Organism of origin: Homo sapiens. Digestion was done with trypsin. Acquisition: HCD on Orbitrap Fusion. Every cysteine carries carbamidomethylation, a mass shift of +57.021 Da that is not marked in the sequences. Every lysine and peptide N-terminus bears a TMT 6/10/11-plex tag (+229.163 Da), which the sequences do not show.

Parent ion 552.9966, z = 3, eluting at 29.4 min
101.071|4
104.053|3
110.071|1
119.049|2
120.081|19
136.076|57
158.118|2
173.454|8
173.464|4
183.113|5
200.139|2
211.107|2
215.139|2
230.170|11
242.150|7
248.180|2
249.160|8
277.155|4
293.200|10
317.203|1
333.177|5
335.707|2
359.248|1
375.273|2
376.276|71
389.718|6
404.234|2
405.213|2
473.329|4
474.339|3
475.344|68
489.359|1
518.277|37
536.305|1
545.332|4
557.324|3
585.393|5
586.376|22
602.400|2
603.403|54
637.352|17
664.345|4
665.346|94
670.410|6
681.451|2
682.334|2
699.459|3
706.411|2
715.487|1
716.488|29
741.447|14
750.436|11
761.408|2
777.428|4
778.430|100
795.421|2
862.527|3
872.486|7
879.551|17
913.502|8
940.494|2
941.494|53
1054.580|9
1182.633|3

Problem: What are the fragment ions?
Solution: [(778.43, "b5"), (665.35, "b4"), (376.28, "y1"), (475.34, "y2"), (136.08, "immonium Y"), (603.40, "y3"), (941.49, "b6"), (518.28, "b3"), (716.49, "y4"), (586.38, "y3-17"), (120.08, "immonium F"), (879.55, "y5"), (637.35, "a4"), (750.44, "a5"), (230.17, "intact tag"), (1054.58, "b7"), (913.50, "a6"), (249.16, "internal LY-28"), (242.15, "internal LQ"), (585.39, "y3-18"), (101.07, "immonium Q"), (277.16, "internal LY"), (862.53, "y5-17"), (699.46, "y4-17"), (1182.63, "b8"), (405.21, "internal YLQ"), (761.41, "b5-17"), (404.23, "b2"), (317.20, "b1"), (359.25, "y1-17")]

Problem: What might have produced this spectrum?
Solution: SSNFLYLQVK, secure